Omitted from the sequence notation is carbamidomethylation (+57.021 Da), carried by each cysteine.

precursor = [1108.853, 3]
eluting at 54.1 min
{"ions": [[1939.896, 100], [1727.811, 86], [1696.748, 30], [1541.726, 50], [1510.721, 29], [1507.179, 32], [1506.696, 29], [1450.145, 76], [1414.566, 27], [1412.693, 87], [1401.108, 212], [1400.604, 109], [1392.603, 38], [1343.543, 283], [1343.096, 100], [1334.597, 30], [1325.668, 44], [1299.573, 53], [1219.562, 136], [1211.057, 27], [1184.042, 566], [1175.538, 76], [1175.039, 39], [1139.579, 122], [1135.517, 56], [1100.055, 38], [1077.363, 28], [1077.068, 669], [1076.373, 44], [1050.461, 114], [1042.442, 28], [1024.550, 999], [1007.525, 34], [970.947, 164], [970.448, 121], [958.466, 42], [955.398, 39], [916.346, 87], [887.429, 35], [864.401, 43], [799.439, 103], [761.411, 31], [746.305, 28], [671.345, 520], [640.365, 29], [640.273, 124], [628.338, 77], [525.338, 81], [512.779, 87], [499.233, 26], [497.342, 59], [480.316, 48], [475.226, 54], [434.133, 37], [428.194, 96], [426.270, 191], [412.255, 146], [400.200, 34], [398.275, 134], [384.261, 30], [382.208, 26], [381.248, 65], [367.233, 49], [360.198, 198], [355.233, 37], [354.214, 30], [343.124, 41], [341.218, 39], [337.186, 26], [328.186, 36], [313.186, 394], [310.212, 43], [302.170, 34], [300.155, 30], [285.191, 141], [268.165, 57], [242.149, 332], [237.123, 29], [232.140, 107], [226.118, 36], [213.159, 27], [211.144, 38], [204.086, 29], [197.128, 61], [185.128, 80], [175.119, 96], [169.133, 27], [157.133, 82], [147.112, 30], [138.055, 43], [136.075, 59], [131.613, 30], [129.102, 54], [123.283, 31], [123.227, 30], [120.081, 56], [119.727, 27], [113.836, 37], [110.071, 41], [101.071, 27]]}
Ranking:
  ALGALVDSCAPGLCPDWESWDPQKPVDNAR (almost certain)
Modified residues: only the fixed ones
Chemical formula: C144H218N40O47S2
Backbone bonds with an ion: 23 of 29
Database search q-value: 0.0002
From protein: Filamin-B (FLNB, O75369)
Residues: 170-199
Neutral mass: 3323.537 Da
Residues whose order the peaks leave open: A1-L2, G12-L13, P15-D16, P22-Q23, P25-V26, N28-A29
Labelled peaks: y(9) = 1024.55, y(20)^2 = 1184.04, y(6) = 671.35, b(4) = 313.19, b(3) = 242.15, y(24)^2+i = 1401.11, y(3) = 360.20, b(5) = 426.27, y(16)^2+i = 970.95, a(4) = 285.19, y(21)^2 = 1219.56, a(5) = 398.28, internal PGLCPD = 640.27, y(10) = 1139.58, y(16)^2 = 970.45, y(17)^2 = 1050.46, y(24)^2 = 1400.60, y(7) = 799.44, y(23)^2 = 1343.10, y(16) = 1939.90, y(1) = 175.12, internal PGLC = 428.19, y(12) = 1412.69, y(9)^2 = 512.78, y(14) = 1727.81, a(2) = 157.13, b(6) = 525.34, b(2) = 185.13, y(20)-NH3^2 = 1175.54, y(25)^2 = 1450.15, internal PV = 197.13, a(6) = 497.34, internal PGL = 268.17, y(19)^2 = 1135.52, y(4) = 475.23, y(22)^2 = 1299.57, y(13) = 1541.73, y(11) = 1325.67, y(14)^2 = 864.40, b(10) = 958.47, internal GALV = 341.22, y(20)-H2O^2 = 1175.04, internal DSCA = 434.13, internal LGAL = 355.23, internal LVD = 328.19, internal PQ = 226.12, b(9) = 887.43, y(9)-NH3 = 1007.53, internal PQK = 354.21, b(7) = 640.37, internal PV-CO = 169.13, immonium Q = 101.07, y(21)-NH3^2 = 1211.06, internal LV = 213.16

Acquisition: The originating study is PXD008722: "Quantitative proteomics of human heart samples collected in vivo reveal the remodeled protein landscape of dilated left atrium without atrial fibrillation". The sample was taken from Homo sapiens. Sample details: material: right atrium biopsy; clinical group: mitral valve regurgitation; fraction: 11. Proteins were digested with trypsin. The peptide ions were fragmented by HCD; the mass spectrometer was Q Exactive.